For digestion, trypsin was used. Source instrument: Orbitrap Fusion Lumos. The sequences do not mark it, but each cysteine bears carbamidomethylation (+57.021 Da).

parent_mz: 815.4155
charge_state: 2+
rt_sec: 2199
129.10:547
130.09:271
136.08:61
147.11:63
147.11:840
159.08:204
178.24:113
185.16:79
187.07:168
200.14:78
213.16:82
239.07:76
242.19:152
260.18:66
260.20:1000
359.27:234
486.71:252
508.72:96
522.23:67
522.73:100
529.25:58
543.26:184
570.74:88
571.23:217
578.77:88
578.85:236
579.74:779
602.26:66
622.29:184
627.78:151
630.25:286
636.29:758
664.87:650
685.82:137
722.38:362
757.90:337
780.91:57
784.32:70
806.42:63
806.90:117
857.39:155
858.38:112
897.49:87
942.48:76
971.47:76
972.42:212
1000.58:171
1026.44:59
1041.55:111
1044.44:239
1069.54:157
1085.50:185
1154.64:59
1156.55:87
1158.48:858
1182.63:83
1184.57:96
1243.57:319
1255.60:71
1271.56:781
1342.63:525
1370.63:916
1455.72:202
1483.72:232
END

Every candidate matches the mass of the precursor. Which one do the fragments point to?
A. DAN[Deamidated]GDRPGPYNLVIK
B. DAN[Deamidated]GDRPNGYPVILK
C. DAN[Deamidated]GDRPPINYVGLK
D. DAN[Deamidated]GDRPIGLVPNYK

Answer: A
Matched b and y ions: 20 for A, 14 for B, 12 for C and 9 for D.

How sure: 99%
Interpreted peaks:
  129.10 y1-H2O
  130.09 y1-NH3
  136.08 immonium Y
  147.11 y1
  159.08 a2
  185.16 int LV-CO
  187.07 b2
  213.16 int LV
  242.19 y2-H2O
  260.20 y2
  359.27 y3
  522.73 b10++
  570.74 b11-H2O++
  571.23 b11-NH3++
  578.85 y10++
  579.74 b11++
  602.26 a6
  627.78 b12-NH3++
  630.25 b6
  636.29 b12++
  664.87 y12++
  685.82 b13++
  722.38 y13++
  757.90 y14++
  784.32 b8
  806.90 precursor-NH3++
  1000.58 y9
  1044.44 b10
  1158.48 b11
  1243.57 a12
  1271.56 b12
  1342.63 a13
  1370.63 b13
  1455.72 a14
  1483.72 b14